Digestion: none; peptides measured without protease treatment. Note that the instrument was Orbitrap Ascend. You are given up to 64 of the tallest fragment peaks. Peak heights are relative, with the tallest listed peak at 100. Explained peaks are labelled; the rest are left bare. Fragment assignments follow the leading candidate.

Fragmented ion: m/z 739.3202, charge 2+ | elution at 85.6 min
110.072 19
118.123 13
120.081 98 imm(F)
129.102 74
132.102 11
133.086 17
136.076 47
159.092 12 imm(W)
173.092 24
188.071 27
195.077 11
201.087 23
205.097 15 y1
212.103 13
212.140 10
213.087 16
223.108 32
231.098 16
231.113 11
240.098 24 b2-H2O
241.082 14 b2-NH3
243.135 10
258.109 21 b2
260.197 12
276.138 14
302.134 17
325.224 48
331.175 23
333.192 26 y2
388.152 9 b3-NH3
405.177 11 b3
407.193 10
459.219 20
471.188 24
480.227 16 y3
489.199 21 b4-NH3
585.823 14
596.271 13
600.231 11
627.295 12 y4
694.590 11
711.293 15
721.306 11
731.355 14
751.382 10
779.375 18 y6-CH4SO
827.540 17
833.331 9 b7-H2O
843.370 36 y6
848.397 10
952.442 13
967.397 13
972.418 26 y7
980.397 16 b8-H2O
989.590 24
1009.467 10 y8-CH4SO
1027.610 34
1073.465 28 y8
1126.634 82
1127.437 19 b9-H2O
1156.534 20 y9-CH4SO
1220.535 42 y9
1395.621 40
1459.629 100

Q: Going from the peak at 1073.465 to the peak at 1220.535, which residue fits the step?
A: They sit 147.070 apart, and that matches phenylalanine (F) (residue mass 147.068).

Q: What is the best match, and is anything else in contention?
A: QEFTESEFM[Oxidation]KW
Confidence: 99%
Alternatives: -

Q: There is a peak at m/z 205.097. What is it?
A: m/z 205.097: y1, the last residue (W), charge 1+.

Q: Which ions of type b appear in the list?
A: b2 and b3.